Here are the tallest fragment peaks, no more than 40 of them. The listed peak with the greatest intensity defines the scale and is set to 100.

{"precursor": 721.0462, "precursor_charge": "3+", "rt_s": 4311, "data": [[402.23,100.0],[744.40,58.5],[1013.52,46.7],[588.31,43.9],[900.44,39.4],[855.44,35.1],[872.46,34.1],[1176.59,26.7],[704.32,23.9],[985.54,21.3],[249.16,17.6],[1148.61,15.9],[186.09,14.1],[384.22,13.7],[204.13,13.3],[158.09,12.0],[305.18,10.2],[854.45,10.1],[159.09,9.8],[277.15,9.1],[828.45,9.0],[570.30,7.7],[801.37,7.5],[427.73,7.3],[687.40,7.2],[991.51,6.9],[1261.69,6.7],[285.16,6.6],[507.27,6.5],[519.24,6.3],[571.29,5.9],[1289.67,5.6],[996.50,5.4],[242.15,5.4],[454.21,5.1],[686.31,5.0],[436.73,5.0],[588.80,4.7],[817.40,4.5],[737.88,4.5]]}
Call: NASTSKDPVLYIQGVWPTGK
Match confidence: 99%
Alternative assignments: none in contention
Precursor mass error: -2.2 ppm
Matched intensity: 93%
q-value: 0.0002
Observed mass: 2160.117 Da
Order not fixed by the main ion series: N1-A2, S3-D7, G19-K20
Ions assigned: 204.13 is y2 | 305.18 is y3 | 402.23 is y4 | 588.31 is y5 | 744.40 is y7 | 872.46 is y8 | 985.54 is y9 | 1148.61 is y10 | 1261.69 is y11 | 186.09 is b2 | 704.32 is b7 | 801.37 is b8 | 900.44 is b9 | 1013.52 is b10 | 507.27 is b10++ | 1176.59 is b11 | 588.80 is b11++ | 1289.67 is b12 | 737.88 is b14++ | 384.22 is y4-H2O | 570.30 is y5-H2O | 854.45 is y8-H2O | 855.44 is y8-NH3 | 427.73 is y8-H2O++ | 686.31 is b7-H2O | 996.50 is b10-NH3 | 158.09 is a2 | 242.15 is int. IQ | 249.16 is int. LY-CO | 277.15 is int. LY | 285.16 is int. QGV | 159.09 is W immonium

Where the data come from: In terms of species, the sample is from Segatella baroniae B14. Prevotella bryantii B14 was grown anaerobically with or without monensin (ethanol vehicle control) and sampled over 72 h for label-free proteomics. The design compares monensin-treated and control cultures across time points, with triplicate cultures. Sample details: strain: B14; material: cells; medium: M2-B. The peptides result from digestion with trypsin. Acquired on Q Exactive HF with HCD.